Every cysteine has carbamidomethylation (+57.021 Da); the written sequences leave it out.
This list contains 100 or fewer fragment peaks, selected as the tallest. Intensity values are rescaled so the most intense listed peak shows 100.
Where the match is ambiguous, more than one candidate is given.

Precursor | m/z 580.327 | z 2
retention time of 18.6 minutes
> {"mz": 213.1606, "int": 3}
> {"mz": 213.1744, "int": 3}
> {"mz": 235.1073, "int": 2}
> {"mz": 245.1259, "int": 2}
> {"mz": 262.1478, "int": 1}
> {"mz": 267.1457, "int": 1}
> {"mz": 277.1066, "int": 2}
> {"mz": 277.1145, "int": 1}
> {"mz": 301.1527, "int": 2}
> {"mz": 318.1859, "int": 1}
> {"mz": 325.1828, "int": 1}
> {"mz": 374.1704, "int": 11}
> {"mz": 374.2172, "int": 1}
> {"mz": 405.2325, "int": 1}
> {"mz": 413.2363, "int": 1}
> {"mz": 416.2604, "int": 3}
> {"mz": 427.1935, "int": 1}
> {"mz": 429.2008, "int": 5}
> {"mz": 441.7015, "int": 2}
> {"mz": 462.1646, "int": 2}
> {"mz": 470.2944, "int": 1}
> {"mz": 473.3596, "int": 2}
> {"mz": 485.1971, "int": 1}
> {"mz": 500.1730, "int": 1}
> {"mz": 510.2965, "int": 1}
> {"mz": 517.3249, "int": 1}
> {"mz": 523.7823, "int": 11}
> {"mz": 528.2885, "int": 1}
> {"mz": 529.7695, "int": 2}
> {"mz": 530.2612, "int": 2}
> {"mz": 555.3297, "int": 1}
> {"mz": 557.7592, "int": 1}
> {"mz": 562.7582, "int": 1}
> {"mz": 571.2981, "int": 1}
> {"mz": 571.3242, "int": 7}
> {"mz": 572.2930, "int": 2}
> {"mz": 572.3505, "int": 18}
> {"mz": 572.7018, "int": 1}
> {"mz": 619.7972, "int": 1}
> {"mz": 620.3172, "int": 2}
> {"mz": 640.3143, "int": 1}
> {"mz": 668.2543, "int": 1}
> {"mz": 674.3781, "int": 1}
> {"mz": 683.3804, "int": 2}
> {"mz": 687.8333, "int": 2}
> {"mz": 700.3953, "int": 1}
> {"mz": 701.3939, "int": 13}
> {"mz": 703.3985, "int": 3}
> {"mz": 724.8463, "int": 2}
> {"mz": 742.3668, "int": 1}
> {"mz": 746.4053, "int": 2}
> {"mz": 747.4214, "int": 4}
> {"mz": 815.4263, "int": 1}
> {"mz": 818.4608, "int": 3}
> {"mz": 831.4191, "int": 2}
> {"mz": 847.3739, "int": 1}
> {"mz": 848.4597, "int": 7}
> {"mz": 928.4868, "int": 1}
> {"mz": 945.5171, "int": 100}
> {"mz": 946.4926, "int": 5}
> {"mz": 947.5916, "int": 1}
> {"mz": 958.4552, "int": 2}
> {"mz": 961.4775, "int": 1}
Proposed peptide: LTPFEGVGALR, confident, 99%
Modified residues: none | Monoisotopic mass: 1158.6397 Da | Backbone bonds with an ion: 6 of 10 | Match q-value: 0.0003 | From protein: K(+)/H(+) antiporter 1 (KHA1, P40309) | Protein positions: 563-573 | Taxon: Saccharomyces cerevisiae | Measured neutral mass: 1158.639 Da | Order not shown by the fragments: G6-V7, G8-R11
Fragment ions:
416.2604 y4+
572.3505 y6+
701.3939 y7+
848.4597 y8+
945.5171 y9+
523.7823 y10++
555.3297 y6-NH3+
683.3804 y7-H2O+
928.4868 y9-NH3+
571.3242 prec-H2O++
245.1259 internal PF
374.1704 internal PFE
530.2612 internal PFEGV

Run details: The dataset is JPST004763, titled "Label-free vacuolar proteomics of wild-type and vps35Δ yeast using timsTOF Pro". The origin of the sample is Saccharomyces cerevisiae. Experimental condition: strain: BY4741; material: isolated vacuoles; genotype: vps35 deletion; time: stationary phase. Protein digestion was performed with trypsin. The instrument in this experiment was timsTOF Pro.